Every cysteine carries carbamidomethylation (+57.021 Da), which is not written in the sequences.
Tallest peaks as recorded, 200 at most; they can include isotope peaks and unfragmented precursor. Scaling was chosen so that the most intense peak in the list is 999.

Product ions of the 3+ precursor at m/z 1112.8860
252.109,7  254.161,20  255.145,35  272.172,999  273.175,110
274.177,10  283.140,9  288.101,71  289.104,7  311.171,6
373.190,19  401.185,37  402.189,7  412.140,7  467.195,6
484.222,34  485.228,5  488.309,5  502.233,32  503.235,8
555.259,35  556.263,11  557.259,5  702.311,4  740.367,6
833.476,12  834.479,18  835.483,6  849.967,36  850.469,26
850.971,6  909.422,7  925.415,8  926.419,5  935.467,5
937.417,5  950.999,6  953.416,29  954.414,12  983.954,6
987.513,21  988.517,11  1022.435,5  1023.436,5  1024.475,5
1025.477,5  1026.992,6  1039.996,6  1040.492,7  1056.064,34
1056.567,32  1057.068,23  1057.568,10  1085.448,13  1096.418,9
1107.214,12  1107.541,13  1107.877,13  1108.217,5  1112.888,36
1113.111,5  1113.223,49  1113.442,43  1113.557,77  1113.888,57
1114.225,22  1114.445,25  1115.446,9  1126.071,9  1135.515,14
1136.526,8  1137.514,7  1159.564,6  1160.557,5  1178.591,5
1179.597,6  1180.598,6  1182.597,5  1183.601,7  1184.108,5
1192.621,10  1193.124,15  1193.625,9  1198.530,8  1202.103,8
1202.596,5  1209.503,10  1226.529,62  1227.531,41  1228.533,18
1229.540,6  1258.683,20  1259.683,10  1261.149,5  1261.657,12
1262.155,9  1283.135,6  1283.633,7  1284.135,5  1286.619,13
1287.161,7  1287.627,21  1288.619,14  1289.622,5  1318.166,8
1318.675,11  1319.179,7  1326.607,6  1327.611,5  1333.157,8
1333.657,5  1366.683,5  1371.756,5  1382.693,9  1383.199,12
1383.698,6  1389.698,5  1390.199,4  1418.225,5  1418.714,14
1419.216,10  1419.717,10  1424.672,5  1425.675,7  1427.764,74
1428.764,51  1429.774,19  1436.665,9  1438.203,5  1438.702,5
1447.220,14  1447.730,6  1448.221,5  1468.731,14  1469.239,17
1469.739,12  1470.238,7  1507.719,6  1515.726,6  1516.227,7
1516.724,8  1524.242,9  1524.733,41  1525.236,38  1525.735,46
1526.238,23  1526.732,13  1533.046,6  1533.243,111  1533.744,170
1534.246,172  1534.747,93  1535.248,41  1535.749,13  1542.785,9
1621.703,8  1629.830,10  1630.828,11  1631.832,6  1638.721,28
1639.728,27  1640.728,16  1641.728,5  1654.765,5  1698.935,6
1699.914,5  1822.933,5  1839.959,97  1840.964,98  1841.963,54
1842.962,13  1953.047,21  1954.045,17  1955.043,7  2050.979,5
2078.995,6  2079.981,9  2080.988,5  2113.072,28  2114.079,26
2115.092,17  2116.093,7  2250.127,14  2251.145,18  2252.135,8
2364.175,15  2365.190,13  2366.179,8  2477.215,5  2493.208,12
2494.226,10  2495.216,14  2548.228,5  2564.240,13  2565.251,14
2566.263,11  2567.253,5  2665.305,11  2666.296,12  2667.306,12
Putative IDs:
#1 [+42.0106]-MNLTAENHCIPLSDGNRIPLLGLGTYGDPR (prob. 0.90)
Mods: acetylation on the N-terminus
Chemical formula: C143H230N42O46S2
Matched intensity: 69%
Cleavages seen: 14 of 29
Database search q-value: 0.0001
Residues whose order the peaks leave open: M1-N2, C9-I10, P11-L12, S13-D14, G15-R17, P19-Y26, G27-D28, P29-R30
Annotation:
mz,ion
252.109,NH internal
254.161,y2-H2O+
255.145,y2-NH3+
272.172,y2+
273.175,y2+ isotope
274.177,y2+ 2nd isotope
288.101,b2+
289.104,b2+ isotope
373.190,a3+
401.185,b3+
402.189,b3+ isotope
412.140,NHC internal
484.222,b4-H2O+
485.228,b4-H2O+ isotope
502.233,b4+
503.235,b4+ isotope
555.259,b5-H2O+
556.263,b5-H2O+ isotope
702.311,b6+
849.967,y16++
850.469,y16++ isotope
850.971,y16++ 2nd isotope
925.415,a8+
926.419,a8+ isotope
950.999,y18++
953.416,b8+
954.414,b8+ isotope
1039.996,b18++
1040.492,b18++ isotope
1056.064,y20++
1056.567,y20++ isotope
1057.068,y20++ 2nd isotope
1057.568,y20++ 3rd isotope
1096.418,b9-NH3+
1107.214,precursor-NH3+++
1107.541,precursor-NH3+++ isotope
1107.877,precursor-NH3+++ 2nd isotope
1108.217,precursor-NH3+++ 3rd isotope
1112.888,precursor+++
1113.223,precursor+++ isotope
1113.557,precursor+++ 2nd isotope
1113.888,precursor+++ 3rd isotope
1192.621,y22++
1193.124,y22++ isotope
1193.625,y22++ 2nd isotope
1198.530,a10+
1209.503,b10-NH3+
1226.529,b10+
1227.531,b10+ isotope
1228.533,b10+ 2nd isotope
1229.540,b10+ 3rd isotope
1258.683,y12+
1259.683,y12+ isotope
1261.149,y23++
1261.657,y23++ isotope
1262.155,y23++ 2nd isotope
1318.166,y24++
1318.675,y24++ isotope
1319.179,y24++ 2nd isotope
1371.756,y13+
1382.693,y25++
1383.199,y25++ isotope
1383.698,y25++ 2nd isotope
1418.225,y26++
1436.665,b12+
1438.203,b26-H2O++
1438.702,b26-H2O++ isotope
1447.220,b26++
1447.730,b26++ isotope
1448.221,b26++ 2nd isotope
1468.731,y27++
1469.239,y27++ isotope
1469.739,y27++ 2nd isotope
1470.238,y27++ 3rd isotope
1524.242,b28-H2O++
1524.733,b28-NH3++
1525.236,b28-NH3++ isotope
1525.735,b28-NH3++ 2nd isotope
1526.238,b28-NH3++ 3rd isotope
1533.243,b28++
1533.744,b28++ isotope
1534.246,b28++ 2nd isotope
1534.747,b28++ 3rd isotope
1621.703,b14-NH3+
1638.721,b14+
1639.728,b14+ isotope
1640.728,b14+ 2nd isotope
1641.728,b14+ 3rd isotope
1698.935,y16+
Likely co-fragmented peptide: TVCIYGHLDVQPANIDDGWDTEPFTLVEK/3 at m/z 1111.53, with y4+ 488.309, y7+ 833.476, y10+ 1178.591, b11+ 1286.619

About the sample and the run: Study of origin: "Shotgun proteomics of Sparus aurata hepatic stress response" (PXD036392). Species: Sparus aurata. Experimental condition: material: liver; trial: net handling; time: 45 days. Proteins were digested with trypsin. For these measurements the instrument was Q Exactive.